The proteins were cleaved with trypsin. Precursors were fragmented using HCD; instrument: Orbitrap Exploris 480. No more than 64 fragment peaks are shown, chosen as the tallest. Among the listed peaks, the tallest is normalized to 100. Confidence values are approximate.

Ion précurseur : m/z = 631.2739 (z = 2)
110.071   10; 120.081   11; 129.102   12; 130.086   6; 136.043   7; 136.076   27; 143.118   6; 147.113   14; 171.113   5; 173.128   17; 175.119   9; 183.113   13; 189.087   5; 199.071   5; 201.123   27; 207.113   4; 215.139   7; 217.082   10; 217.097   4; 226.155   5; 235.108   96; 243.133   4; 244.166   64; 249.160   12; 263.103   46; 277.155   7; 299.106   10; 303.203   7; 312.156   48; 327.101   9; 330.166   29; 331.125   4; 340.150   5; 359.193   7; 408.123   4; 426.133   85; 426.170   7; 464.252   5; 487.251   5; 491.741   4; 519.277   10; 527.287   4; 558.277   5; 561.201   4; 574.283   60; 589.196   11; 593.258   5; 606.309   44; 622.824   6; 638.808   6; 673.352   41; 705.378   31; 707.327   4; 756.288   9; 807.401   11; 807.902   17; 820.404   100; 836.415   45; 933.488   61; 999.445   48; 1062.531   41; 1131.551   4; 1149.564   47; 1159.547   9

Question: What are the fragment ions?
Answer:
| m/z | ion |
|---|---|
| 120.081 | imm. F |
| 129.102 | y1-H2O |
| 130.086 | y1-NH3 |
| 136.076 | imm. Y |
| 147.113 | y1 |
| 226.155 | y2-H2O |
| 235.108 | a2 |
| 244.166 | y2 |
| 263.103 | b2 |
| 299.106 | internal M(diox)Y-CO |
| 327.101 | internal M(diox)Y |
| 331.125 | internal SQD |
| 359.193 | y3 |
| 408.123 | b3-H2O |
| 426.133 | b3 |
| 426.170 | internal M(diox)YV |
| 487.251 | y4 |
| 561.201 | a4 |
| 574.283 | y5 |
| 589.196 | b4 |
| 673.352 | y6 |
| 836.415 | y7 |
| 999.445 | y8 |

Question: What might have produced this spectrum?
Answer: DFM(diox)YVSQDPK
P(correct): 90%

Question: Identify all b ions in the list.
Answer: b2, b3 and b4.

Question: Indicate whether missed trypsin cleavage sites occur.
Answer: It has none.

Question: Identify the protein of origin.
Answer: Trifunctional enzyme subunit beta, mitochondrial (HADHB, P55084), residues 339 to 348.

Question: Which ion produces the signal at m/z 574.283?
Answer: The identity of the m/z 574.283 peak is y5: the last 5 residues (SQDPK), charge 1+.